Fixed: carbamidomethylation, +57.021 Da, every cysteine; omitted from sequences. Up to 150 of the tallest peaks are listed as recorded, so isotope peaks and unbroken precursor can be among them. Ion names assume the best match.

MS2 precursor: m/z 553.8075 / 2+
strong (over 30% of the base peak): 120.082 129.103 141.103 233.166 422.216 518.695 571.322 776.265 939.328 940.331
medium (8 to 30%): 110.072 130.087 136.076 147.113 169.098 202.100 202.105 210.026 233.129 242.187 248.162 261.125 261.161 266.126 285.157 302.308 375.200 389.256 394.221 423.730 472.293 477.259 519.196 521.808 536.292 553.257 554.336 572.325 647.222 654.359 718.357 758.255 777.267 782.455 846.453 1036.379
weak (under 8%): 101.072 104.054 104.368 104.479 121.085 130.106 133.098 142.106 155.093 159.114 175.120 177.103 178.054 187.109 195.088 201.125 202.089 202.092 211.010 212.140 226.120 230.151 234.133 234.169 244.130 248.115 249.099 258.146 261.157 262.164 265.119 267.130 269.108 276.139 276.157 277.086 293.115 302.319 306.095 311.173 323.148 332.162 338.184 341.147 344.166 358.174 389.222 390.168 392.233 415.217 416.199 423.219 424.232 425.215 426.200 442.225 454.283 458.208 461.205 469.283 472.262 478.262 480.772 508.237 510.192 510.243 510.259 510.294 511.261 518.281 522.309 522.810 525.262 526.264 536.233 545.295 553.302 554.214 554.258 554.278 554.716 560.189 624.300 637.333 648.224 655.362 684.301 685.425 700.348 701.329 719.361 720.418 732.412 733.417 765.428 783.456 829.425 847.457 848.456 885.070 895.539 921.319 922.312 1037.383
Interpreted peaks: Imm-M (104.054), Imm-F (120.082), Imm-F isotope (121.085), y(1)-H2O (129.103), y(1)-NH3 (130.087), y(1)-H2O isotope (130.106), y(1) (147.113), a(2) (233.166), a(2) isotope (234.169), y(2)-NH3 (244.130), y(2) (261.157), b(2) (261.161), b(2) isotope (262.164), int PVN (311.173), int M(ox)PV (344.166), y(3)-NH3 (358.174), y(3) (375.200), int LKM(ox) (389.222), b(3) (389.256), b(7)-NH3^2 (415.217), b(7)^2 (423.730), b(7)^2 isotope (424.232), int PVNN (425.215), int M(ox)PVN (458.208), int KM(ox)PV (472.262), b(4)-CH4SO (472.293), b(4)-H2O (518.281), prec-CH4SO^2 (521.808), prec-CH4SO^2 isotope (522.309), prec-CH4SO^2 2nd isotope (522.810), b(4) (536.292), prec-NH3^2 (545.295), y(5) (571.322), y(5) isotope (572.325), y(6)-CH4SO (654.359), y(6)-CH4SO isotope (655.362), y(6)-NH3 (701.329), y(6) (718.357), y(6) isotope (719.361), b(6) (732.412), y(7)-CH4SO (782.455), y(7)-CH4SO isotope (783.456), b(7)-NH3 (829.425), b(7) (846.453), b(7) isotope (847.457), b(7) 2nd isotope (848.456), y(8)-CH4SO (895.539)
Possible sequences:
  FLKM(ox)PVNNK (confident, 99%)
Share of listed intensity explained: 42%; Order not fixed by the main ion series: F1-L2, P5-V6

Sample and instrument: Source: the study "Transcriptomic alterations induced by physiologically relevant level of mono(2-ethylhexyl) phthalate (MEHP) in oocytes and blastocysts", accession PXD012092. The sample originates from Bos taurus. Sample conditions: material: in vitro matured oocytes (pool of 200). Proteolysis was carried out with trypsin. MS used: Q Exactive.